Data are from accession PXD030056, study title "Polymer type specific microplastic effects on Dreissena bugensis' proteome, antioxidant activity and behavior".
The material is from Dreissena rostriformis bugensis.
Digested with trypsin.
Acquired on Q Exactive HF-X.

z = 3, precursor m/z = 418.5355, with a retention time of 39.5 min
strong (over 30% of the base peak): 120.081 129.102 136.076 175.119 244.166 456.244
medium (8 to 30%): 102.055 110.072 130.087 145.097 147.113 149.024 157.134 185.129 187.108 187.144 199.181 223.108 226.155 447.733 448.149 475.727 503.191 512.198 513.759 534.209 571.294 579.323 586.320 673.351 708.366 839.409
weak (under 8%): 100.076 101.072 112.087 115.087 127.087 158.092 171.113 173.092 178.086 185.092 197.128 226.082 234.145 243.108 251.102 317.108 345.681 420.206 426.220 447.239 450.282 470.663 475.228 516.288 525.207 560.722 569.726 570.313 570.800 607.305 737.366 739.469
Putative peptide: ATNQMEEFKR 0.99
PTMs: none; Precursor error: -1.9 ppm; Explained intensity: 20%; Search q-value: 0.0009; Protein: Catalase (DPMN_042143, A0A9D4HWP6)
Peak labels:
175.119: y1
120.081: imm. F
708.366: y5
475.727: y7-17^2
839.409: y6
102.055: imm. E
145.097: a2
579.323: y4
475.228: y7-18^2
173.092: b2
101.072: imm. Q
112.087: imm. R-17
450.282: y3
345.681: y5-18^2
158.092: y1-17
420.206: y6^2